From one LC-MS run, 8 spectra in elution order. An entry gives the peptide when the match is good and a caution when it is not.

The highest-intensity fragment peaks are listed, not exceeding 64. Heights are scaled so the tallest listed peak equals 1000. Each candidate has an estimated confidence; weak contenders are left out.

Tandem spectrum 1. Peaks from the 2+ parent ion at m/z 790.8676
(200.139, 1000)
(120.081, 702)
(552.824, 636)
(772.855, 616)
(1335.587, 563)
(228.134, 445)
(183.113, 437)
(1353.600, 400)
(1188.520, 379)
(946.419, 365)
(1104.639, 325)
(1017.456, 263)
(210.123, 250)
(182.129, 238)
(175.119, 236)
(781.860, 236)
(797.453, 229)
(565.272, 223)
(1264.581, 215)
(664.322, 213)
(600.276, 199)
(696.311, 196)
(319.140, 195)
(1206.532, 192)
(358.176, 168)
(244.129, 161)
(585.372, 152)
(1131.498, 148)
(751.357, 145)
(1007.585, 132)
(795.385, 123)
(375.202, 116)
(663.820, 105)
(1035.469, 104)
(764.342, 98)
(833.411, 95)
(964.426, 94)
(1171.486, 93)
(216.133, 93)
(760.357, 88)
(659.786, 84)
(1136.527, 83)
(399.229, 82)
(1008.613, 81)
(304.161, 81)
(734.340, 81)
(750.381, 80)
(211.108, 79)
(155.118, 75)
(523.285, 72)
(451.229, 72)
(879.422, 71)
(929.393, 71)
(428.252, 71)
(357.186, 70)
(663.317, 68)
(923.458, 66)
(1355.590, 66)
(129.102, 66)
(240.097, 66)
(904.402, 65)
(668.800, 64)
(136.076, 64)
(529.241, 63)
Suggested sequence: QVFGNAH(ox)VM(ox)NFER
Certainty: 0.75
Close rivals: other, probability 0.25
Peaks accounted for:
(200.139, 1000) <a2>
(120.081, 702) <imm(F)>
(552.824, 636) <n/a>
(772.855, 616) <n/a>
(1335.587, 563) <y11-H2O>
(228.134, 445) <b2>
(183.113, 437) <n/a>
(1353.600, 400) <y11>
(1188.520, 379) <y10-H2O>
(946.419, 365) <y7-H2O>
(1104.639, 325) <n/a>
(1017.456, 263) <y8-H2O>
(210.123, 250) <b2-H2O>
(182.129, 238) <n/a>
(175.119, 236) <y1>
(781.860, 236) <parent-H2O^2+>
(797.453, 229) <n/a>
(565.272, 223) <y4>
(1264.581, 215) <n/a>
(664.322, 213) <n/a>
(600.276, 199) <b6-NH3>
(696.311, 196) <n/a>
(319.140, 195) <int. FGN>
(1206.532, 192) <y10>
(358.176, 168) <b3-NH3>
(244.129, 161) <n/a>
(585.372, 152) <n/a>
(1131.498, 148) <y9-H2O>
(751.357, 145) <n/a>
(1007.585, 132) <n/a>
(795.385, 123) <n/a>
(375.202, 116) <b3>
(663.820, 105) <n/a>
(1035.469, 104) <y8>
(764.342, 98) <n/a>
(833.411, 95) <n/a>
(964.426, 94) <y7>
(1171.486, 93) <n/a>
(216.133, 93) <n/a>
(760.357, 88) <n/a>
(659.786, 84) <n/a>
(1136.527, 83) <n/a>
(399.229, 82) <n/a>
(1008.613, 81) <n/a>
(304.161, 81) <y2>
(734.340, 81) <n/a>
(750.381, 80) <n/a>
(211.108, 79) <b2-NH3>
(155.118, 75) <n/a>
(523.285, 72) <n/a>
(451.229, 72) <y3>
(879.422, 71) <n/a>
(929.393, 71) <n/a>
(428.252, 71) <n/a>
(357.186, 70) <n/a>
(663.317, 68) <n/a>
(923.458, 66) <n/a>
(1355.590, 66) <n/a>
(129.102, 66) <n/a>
(240.097, 66) <n/a>
(904.402, 65) <n/a>
(668.800, 64) <n/a>
(136.076, 64) <n/a>
(529.241, 63) <b5-NH3>

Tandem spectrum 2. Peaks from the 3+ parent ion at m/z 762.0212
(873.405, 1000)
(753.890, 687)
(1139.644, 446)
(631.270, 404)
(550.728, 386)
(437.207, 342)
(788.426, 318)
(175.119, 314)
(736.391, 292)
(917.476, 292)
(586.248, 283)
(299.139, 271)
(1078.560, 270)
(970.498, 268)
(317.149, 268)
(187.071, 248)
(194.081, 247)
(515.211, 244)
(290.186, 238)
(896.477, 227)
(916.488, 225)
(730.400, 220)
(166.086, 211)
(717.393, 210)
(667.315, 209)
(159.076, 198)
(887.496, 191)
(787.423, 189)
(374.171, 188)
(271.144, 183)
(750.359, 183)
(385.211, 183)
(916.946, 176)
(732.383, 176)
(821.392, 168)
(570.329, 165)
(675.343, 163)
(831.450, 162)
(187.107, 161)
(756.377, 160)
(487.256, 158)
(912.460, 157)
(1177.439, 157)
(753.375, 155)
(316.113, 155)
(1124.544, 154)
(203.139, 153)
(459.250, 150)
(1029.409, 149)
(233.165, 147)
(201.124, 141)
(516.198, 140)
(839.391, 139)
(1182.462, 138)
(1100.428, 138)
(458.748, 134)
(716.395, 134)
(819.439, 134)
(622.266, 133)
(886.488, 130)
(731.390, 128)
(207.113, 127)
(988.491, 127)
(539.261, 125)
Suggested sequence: DAEAEQQQEAAAAPSPAWGATAL with an M+1 precursor
Certainty: 0.80
Close rivals: other, probability 0.20
Peaks accounted for:
(873.405, 1000) <n/a>
(753.890, 687) <n/a>
(1139.644, 446) <n/a>
(631.270, 404) <n/a>
(550.728, 386) <n/a>
(437.207, 342) <n/a>
(788.426, 318) <n/a>
(175.119, 314) <n/a>
(736.391, 292) <n/a>
(917.476, 292) <n/a>
(586.248, 283) <n/a>
(299.139, 271) <n/a>
(1078.560, 270) <n/a>
(970.498, 268) <y10>
(317.149, 268) <n/a>
(187.071, 248) <b2>
(194.081, 247) <n/a>
(515.211, 244) <n/a>
(290.186, 238) <n/a>
(896.477, 227) <n/a>
(916.488, 225) <n/a>
(730.400, 220) <n/a>
(166.086, 211) <n/a>
(717.393, 210) <n/a>
(667.315, 209) <n/a>
(159.076, 198) <a2>
(887.496, 191) <n/a>
(787.423, 189) <n/a>
(374.171, 188) <n/a>
(271.144, 183) <n/a>
(750.359, 183) <n/a>
(385.211, 183) <n/a>
(916.946, 176) <n/a>
(732.383, 176) <n/a>
(821.392, 168) <n/a>
(570.329, 165) <n/a>
(675.343, 163) <n/a>
(831.450, 162) <n/a>
(187.107, 161) <n/a>
(756.377, 160) <n/a>
(487.256, 158) <n/a>
(912.460, 157) <n/a>
(1177.439, 157) <n/a>
(753.375, 155) <n/a>
(316.113, 155) <b3>
(1124.544, 154) <n/a>
(203.139, 153) <y2>
(459.250, 150) <n/a>
(1029.409, 149) <b9>
(233.165, 147) <n/a>
(201.124, 141) <n/a>
(516.198, 140) <b5>
(839.391, 139) <n/a>
(1182.462, 138) <n/a>
(1100.428, 138) <n/a>
(458.748, 134) <n/a>
(716.395, 134) <n/a>
(819.439, 134) <n/a>
(622.266, 133) <n/a>
(886.488, 130) <n/a>
(731.390, 128) <n/a>
(207.113, 127) <n/a>
(988.491, 127) <n/a>
(539.261, 125) <n/a>

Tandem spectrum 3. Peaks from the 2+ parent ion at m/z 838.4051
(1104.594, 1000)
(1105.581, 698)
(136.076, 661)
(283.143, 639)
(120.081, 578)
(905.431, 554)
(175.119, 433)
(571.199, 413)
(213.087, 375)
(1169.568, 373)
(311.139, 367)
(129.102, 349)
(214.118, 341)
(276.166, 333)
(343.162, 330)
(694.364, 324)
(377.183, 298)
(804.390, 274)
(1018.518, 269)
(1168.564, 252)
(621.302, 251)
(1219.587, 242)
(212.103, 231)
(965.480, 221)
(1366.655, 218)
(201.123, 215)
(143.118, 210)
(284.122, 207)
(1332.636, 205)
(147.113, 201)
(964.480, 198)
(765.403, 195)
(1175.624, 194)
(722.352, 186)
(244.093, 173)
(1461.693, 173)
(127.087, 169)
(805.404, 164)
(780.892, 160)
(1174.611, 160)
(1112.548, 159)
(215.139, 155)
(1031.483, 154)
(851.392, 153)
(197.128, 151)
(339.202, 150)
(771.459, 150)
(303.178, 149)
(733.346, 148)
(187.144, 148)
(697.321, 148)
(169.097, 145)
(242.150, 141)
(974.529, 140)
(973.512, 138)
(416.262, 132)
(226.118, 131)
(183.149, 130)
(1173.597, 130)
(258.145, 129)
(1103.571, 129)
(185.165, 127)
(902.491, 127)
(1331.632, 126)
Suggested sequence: N(deam)PAAM(ox)AEAMGQAVIAGR with an M+1 precursor
Certainty: 0.60
Close rivals: NPAAM(ox)AEAMGQAVIAGR with an M+2 precursor, probability 0.10; other, probability 0.30
Peaks accounted for, taking the likeliest candidate:
(1104.594, 1000) <n/a>
(1105.581, 698) <n/a>
(136.076, 661) <n/a>
(283.143, 639) <n/a>
(120.081, 578) <n/a>
(905.431, 554) <n/a>
(175.119, 433) <y1>
(571.199, 413) <n/a>
(213.087, 375) <b2>
(1169.568, 373) <n/a>
(311.139, 367) <n/a>
(129.102, 349) <n/a>
(214.118, 341) <n/a>
(276.166, 333) <n/a>
(343.162, 330) <n/a>
(694.364, 324) <n/a>
(377.183, 298) <n/a>
(804.390, 274) <n/a>
(1018.518, 269) <n/a>
(1168.564, 252) <n/a>
(621.302, 251) <n/a>
(1219.587, 242) <n/a>
(212.103, 231) <n/a>
(965.480, 221) <n/a>
(1366.655, 218) <n/a>
(201.123, 215) <n/a>
(143.118, 210) <n/a>
(284.122, 207) <b3>
(1332.636, 205) <n/a>
(147.113, 201) <n/a>
(964.480, 198) <n/a>
(765.403, 195) <n/a>
(1175.624, 194) <n/a>
(722.352, 186) <n/a>
(244.093, 173) <n/a>
(1461.693, 173) <n/a>
(127.087, 169) <n/a>
(805.404, 164) <n/a>
(780.892, 160) <n/a>
(1174.611, 160) <n/a>
(1112.548, 159) <n/a>
(215.139, 155) <n/a>
(1031.483, 154) <n/a>
(851.392, 153) <n/a>
(197.128, 151) <n/a>
(339.202, 150) <n/a>
(771.459, 150) <y8>
(303.178, 149) <y3>
(733.346, 148) <n/a>
(187.144, 148) <n/a>
(697.321, 148) <n/a>
(169.097, 145) <n/a>
(242.150, 141) <n/a>
(974.529, 140) <n/a>
(973.512, 138) <y10>
(416.262, 132) <y4>
(226.118, 131) <n/a>
(183.149, 130) <n/a>
(1173.597, 130) <y12>
(258.145, 129) <n/a>
(1103.571, 129) <n/a>
(185.165, 127) <n/a>
(902.491, 127) <y9>
(1331.632, 126) <n/a>

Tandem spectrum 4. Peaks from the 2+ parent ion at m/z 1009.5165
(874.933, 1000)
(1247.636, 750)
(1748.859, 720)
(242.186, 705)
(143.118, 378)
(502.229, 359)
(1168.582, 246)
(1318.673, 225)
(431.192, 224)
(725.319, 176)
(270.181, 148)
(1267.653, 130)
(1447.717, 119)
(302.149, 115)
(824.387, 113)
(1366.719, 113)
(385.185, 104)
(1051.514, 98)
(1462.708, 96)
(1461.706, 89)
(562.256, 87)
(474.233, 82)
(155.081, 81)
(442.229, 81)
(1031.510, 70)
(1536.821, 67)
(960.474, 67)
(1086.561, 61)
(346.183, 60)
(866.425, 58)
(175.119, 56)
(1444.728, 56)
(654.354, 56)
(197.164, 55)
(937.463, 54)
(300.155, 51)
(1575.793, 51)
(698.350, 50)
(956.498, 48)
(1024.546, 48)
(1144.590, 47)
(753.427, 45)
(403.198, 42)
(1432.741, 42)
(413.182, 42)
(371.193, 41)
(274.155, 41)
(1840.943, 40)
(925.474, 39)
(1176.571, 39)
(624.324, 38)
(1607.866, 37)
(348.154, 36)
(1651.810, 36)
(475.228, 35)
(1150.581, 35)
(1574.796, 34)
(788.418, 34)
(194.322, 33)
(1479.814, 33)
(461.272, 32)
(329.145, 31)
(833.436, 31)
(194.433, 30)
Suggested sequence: no confident match

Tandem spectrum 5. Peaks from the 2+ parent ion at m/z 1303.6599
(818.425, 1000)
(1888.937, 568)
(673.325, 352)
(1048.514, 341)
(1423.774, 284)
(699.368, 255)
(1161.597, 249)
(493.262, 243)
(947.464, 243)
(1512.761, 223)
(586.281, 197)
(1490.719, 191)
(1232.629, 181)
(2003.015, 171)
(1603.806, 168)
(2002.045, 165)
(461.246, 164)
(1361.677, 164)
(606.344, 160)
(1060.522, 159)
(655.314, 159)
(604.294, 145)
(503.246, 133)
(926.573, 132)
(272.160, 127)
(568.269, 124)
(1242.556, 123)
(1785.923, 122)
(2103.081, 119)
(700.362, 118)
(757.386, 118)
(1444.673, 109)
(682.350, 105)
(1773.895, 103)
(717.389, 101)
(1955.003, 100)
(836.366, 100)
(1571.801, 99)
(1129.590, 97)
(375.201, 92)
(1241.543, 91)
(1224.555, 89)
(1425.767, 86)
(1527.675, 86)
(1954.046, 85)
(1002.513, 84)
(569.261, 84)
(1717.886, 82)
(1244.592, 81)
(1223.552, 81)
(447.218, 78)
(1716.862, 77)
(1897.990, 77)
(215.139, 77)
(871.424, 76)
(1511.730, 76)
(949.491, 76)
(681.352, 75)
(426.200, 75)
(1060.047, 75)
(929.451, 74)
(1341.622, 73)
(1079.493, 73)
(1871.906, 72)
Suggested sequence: SSTNLTIN(deam)GLLEEALTEPDIGTTSK with an M+1 precursor
Certainty: 0.90
Close rivals: n/a
Theoretical neutral mass: 2604.3018 Da
Matched intensity: 54%
Order taken from the database: S1-L5, G9-L10, P18-D19, G21-K25
Peaks accounted for:
(818.425, 1000) <y8>
(1888.937, 568) <y18>
(673.325, 352) <n/a>
(1048.514, 341) <y10>
(1423.774, 284) <n/a>
(699.368, 255) <b7-H2O>
(1161.597, 249) <y11>
(493.262, 243) <y5>
(947.464, 243) <y9>
(1512.761, 223) <n/a>
(586.281, 197) <b6-H2O>
(1490.719, 191) <y14>
(1232.629, 181) <y12>
(2003.015, 171) <n/a>
(1603.806, 168) <y15>
(2002.045, 165) <y19>
(461.246, 164) <n/a>
(1361.677, 164) <y13>
(606.344, 160) <y6>
(1060.522, 159) <n/a>
(655.314, 159) <n/a>
(604.294, 145) <b6>
(503.246, 133) <b5>
(926.573, 132) <n/a>
(272.160, 127) <int. IGT>
(568.269, 124) <n/a>
(1242.556, 123) <n/a>
(1785.923, 122) <n/a>
(2103.081, 119) <y20>
(700.362, 118) <n/a>
(757.386, 118) <n/a>
(1444.673, 109) <n/a>
(682.350, 105) <n/a>
(1773.895, 103) <y17>
(717.389, 101) <n/a>
(1955.003, 100) <n/a>
(836.366, 100) <n/a>
(1571.801, 99) <n/a>
(1129.590, 97) <n/a>
(375.201, 92) <n/a>
(1241.543, 91) <n/a>
(1224.555, 89) <n/a>
(1425.767, 86) <n/a>
(1527.675, 86) <n/a>
(1954.046, 85) <n/a>
(1002.513, 84) <b10>
(569.261, 84) <n/a>
(1717.886, 82) <n/a>
(1244.592, 81) <n/a>
(1223.552, 81) <n/a>
(447.218, 78) <n/a>
(1716.862, 77) <n/a>
(1897.990, 77) <n/a>
(215.139, 77) <int. LT>
(871.424, 76) <b9-H2O>
(1511.730, 76) <n/a>
(949.491, 76) <n/a>
(681.352, 75) <y13^2+>
(426.200, 75) <n/a>
(1060.047, 75) <n/a>
(929.451, 74) <y9-H2O>
(1341.622, 73) <n/a>
(1079.493, 73) <n/a>
(1871.906, 72) <y18-NH3>

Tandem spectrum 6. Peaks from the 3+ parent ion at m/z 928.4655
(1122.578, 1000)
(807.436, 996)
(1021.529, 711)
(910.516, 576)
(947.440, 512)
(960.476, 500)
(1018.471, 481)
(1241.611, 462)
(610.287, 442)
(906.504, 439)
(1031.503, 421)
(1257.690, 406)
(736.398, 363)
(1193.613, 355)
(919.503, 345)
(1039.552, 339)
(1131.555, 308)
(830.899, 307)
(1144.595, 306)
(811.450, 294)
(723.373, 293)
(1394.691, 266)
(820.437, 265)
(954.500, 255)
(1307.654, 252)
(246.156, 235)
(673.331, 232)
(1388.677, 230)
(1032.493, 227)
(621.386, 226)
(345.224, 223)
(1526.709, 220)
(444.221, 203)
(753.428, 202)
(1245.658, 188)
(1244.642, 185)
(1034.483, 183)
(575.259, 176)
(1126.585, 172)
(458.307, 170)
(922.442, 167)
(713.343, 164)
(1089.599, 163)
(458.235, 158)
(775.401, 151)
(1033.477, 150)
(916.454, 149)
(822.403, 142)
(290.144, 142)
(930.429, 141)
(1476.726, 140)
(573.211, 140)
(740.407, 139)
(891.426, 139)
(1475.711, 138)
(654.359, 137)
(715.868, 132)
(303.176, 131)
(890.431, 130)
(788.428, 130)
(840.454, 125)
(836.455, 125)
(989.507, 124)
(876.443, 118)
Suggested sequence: IDRLNQAVESDFSNATDVADYLVAR with an M+1 precursor
Certainty: 0.90
Close rivals: n/a
Theoretical neutral mass: 2781.3570 Da
Matched intensity: 48%
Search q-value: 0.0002
Order taken from the database: D2-Q6, A7-V8, D20-Y21, A24-R25
Peaks accounted for:
(1122.578, 1000) <y10>
(807.436, 996) <y7>
(1021.529, 711) <y9>
(910.516, 576) <b8>
(947.440, 512) <n/a>
(960.476, 500) <n/a>
(1018.471, 481) <n/a>
(1241.611, 462) <b11>
(610.287, 442) <n/a>
(906.504, 439) <y8>
(1031.503, 421) <n/a>
(1257.690, 406) <n/a>
(736.398, 363) <y6>
(1193.613, 355) <y11>
(919.503, 345) <n/a>
(1039.552, 339) <b9>
(1131.555, 308) <n/a>
(830.899, 307) <b15^2+>
(1144.595, 306) <n/a>
(811.450, 294) <n/a>
(723.373, 293) <b6-NH3>
(1394.691, 266) <y13>
(820.437, 265) <n/a>
(954.500, 255) <n/a>
(1307.654, 252) <y12>
(246.156, 235) <y2>
(673.331, 232) <n/a>
(1388.677, 230) <b12>
(1032.493, 227) <n/a>
(621.386, 226) <n/a>
(345.224, 223) <y3>
(1526.709, 220) <n/a>
(444.221, 203) <n/a>
(753.428, 202) <n/a>
(1245.658, 188) <n/a>
(1244.642, 185) <n/a>
(1034.483, 183) <n/a>
(575.259, 176) <n/a>
(1126.585, 172) <b10>
(458.307, 170) <y4>
(922.442, 167) <parent-NH3^3+>
(713.343, 164) <n/a>
(1089.599, 163) <n/a>
(458.235, 158) <n/a>
(775.401, 151) <n/a>
(1033.477, 150) <n/a>
(916.454, 149) <n/a>
(822.403, 142) <n/a>
(290.144, 142) <n/a>
(930.429, 141) <b17-NH3^2+>
(1476.726, 140) <b13 M+1>
(573.211, 140) <n/a>
(740.407, 139) <b6>
(891.426, 139) <n/a>
(1475.711, 138) <b13>
(654.359, 137) <n/a>
(715.868, 132) <n/a>
(303.176, 131) <n/a>
(890.431, 130) <y24^3+>
(788.428, 130) <n/a>
(840.454, 125) <n/a>
(836.455, 125) <n/a>
(989.507, 124) <n/a>
(876.443, 118) <n/a>

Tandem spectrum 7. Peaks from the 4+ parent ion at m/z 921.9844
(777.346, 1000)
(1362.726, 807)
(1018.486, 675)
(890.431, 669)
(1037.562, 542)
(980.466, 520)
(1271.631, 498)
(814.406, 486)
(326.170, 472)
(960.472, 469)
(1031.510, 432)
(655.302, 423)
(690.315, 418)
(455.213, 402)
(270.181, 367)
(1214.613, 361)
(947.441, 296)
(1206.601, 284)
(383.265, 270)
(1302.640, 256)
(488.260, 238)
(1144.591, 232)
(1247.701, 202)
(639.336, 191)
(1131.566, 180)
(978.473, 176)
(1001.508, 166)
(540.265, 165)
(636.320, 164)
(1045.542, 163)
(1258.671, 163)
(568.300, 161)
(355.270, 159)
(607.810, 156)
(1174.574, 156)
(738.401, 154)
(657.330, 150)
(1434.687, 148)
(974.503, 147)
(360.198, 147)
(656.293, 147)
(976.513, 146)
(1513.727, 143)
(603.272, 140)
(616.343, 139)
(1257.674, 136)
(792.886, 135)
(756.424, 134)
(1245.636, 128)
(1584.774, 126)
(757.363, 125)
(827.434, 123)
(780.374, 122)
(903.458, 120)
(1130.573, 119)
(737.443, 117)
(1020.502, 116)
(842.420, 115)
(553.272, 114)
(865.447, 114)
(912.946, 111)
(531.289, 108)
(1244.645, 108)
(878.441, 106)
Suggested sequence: LGVLPGSLNADPLDPEVELAVANQGPVQLSSDQGQR with an M+1 precursor
Certainty: 0.90
Close rivals: n/a
Theoretical neutral mass: 3682.8802 Da
Matched intensity: 53%
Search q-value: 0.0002
Order taken from the database: L1-V3, P5-D11, P12-L13, P15-A20, N23-Q24, P26-V27, S31-D32, G34-R36
Peaks accounted for:
(777.346, 1000) <y7>
(1362.726, 807) <b14>
(1018.486, 675) <y9>
(890.431, 669) <y8>
(1037.562, 542) <b11>
(980.466, 520) <n/a>
(1271.631, 498) <y12>
(814.406, 486) <n/a>
(326.170, 472) <int. DPL>
(960.472, 469) <n/a>
(1031.510, 432) <n/a>
(655.302, 423) <n/a>
(690.315, 418) <y6>
(455.213, 402) <int. LDPE>
(270.181, 367) <b3>
(1214.613, 361) <y11>
(947.441, 296) <n/a>
(1206.601, 284) <n/a>
(383.265, 270) <b4>
(1302.640, 256) <n/a>
(488.260, 238) <y4>
(1144.591, 232) <n/a>
(1247.701, 202) <b13>
(639.336, 191) <int. PEVELA>
(1131.566, 180) <n/a>
(978.473, 176) <n/a>
(1001.508, 166) <n/a>
(540.265, 165) <n/a>
(636.320, 164) <y12^2+>
(1045.542, 163) <n/a>
(1258.671, 163) <n/a>
(568.300, 161) <int. PEVEL>
(355.270, 159) <a4>
(607.810, 156) <y11^2+>
(1174.574, 156) <n/a>
(738.401, 154) <n/a>
(657.330, 150) <n/a>
(1434.687, 148) <n/a>
(974.503, 147) <n/a>
(360.198, 147) <y3>
(656.293, 147) <n/a>
(976.513, 146) <n/a>
(1513.727, 143) <y14>
(603.272, 140) <n/a>
(616.343, 139) <n/a>
(1257.674, 136) <n/a>
(792.886, 135) <y15^2+>
(756.424, 134) <n/a>
(1245.636, 128) <n/a>
(1584.774, 126) <y15>
(757.363, 125) <y14^2+>
(827.434, 123) <n/a>
(780.374, 122) <n/a>
(903.458, 120) <n/a>
(1130.573, 119) <n/a>
(737.443, 117) <n/a>
(1020.502, 116) <n/a>
(842.420, 115) <y16^2+>
(553.272, 114) <n/a>
(865.447, 114) <n/a>
(912.946, 111) <n/a>
(531.289, 108) <n/a>
(1244.645, 108) <n/a>
(878.441, 106) <n/a>

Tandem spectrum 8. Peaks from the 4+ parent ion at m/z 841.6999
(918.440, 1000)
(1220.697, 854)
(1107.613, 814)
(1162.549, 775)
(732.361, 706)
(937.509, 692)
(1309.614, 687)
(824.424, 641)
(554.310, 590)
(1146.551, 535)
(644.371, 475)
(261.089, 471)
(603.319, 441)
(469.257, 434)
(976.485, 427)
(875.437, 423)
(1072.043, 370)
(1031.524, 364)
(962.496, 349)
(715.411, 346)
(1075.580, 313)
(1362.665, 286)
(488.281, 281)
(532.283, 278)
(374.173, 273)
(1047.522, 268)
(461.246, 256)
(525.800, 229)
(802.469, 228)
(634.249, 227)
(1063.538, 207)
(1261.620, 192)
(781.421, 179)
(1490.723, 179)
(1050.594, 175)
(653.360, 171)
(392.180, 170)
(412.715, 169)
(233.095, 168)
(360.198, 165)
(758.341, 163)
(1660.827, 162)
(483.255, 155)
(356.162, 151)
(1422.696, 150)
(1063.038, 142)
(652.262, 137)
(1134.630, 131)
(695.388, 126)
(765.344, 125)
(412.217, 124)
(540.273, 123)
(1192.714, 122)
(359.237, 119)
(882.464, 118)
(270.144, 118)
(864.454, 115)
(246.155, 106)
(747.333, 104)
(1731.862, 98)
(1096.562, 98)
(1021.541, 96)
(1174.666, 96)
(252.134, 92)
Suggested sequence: RQPEALELIGLPATAAAGLQTVDATC(cam)AGVELAR with an M+1 precursor
Certainty: 0.99
Close rivals: n/a
Theoretical neutral mass: 3361.7664 Da
Matched intensity: 54%
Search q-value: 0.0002
Order taken from the database: R1-L6, P12-A16, G18-L19, G28-V29, A32-R33
Peaks accounted for:
(918.440, 1000) <n/a>
(1220.697, 854) <b11>
(1107.613, 814) <b10>
(1162.549, 775) <y11>
(732.361, 706) <n/a>
(937.509, 692) <b8>
(1309.614, 687) <n/a>
(824.424, 641) <b7>
(554.310, 590) <b10^2+>
(1146.551, 535) <n/a>
(644.371, 475) <y6>
(261.089, 471) <n/a>
(603.319, 441) <n/a>
(469.257, 434) <b8^2+>
(976.485, 427) <y9>
(875.437, 423) <y8>
(1072.043, 370) <y22^2+>
(1031.524, 364) <n/a>
(962.496, 349) <n/a>
(715.411, 346) <y7>
(1075.580, 313) <n/a>
(1362.665, 286) <y13>
(488.281, 281) <y4>
(532.283, 278) <n/a>
(374.173, 273) <n/a>
(1047.522, 268) <y10>
(461.246, 256) <n/a>
(525.800, 229) <b9^2+>
(802.469, 228) <n/a>
(634.249, 227) <n/a>
(1063.538, 207) <y22-NH3^2+>
(1261.620, 192) <y12>
(781.421, 179) <n/a>
(1490.723, 179) <y14>
(1050.594, 175) <b9>
(653.360, 171) <n/a>
(392.180, 170) <n/a>
(412.715, 169) <b7^2+>
(233.095, 168) <n/a>
(360.198, 165) <n/a>
(758.341, 163) <n/a>
(1660.827, 162) <y16>
(483.255, 155) <int. PATAAA>
(356.162, 151) <n/a>
(1422.696, 150) <n/a>
(1063.038, 142) <y22-H2O^2+>
(652.262, 137) <n/a>
(1134.630, 131) <n/a>
(695.388, 126) <b6>
(765.344, 125) <n/a>
(412.217, 124) <int. PATAA>
(540.273, 123) <n/a>
(1192.714, 122) <n/a>
(359.237, 119) <y3>
(882.464, 118) <n/a>
(270.144, 118) <int. PAT>
(864.454, 115) <n/a>
(246.155, 106) <y2>
(747.333, 104) <n/a>
(1731.862, 98) <y17>
(1096.562, 98) <n/a>
(1021.541, 96) <n/a>
(1174.666, 96) <n/a>
(252.134, 92) <int. PAT-H2O>

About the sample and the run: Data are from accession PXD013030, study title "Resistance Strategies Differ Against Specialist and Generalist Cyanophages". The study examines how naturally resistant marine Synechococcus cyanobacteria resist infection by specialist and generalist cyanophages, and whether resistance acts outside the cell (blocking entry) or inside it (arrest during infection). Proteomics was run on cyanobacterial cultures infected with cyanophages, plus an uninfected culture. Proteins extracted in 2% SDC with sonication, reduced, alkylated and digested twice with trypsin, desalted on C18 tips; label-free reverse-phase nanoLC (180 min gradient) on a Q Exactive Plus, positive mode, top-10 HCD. The sample: organism: Synechococcus; treatment: uninfected. The digestion used trypsin. Fragmentation method: HCD.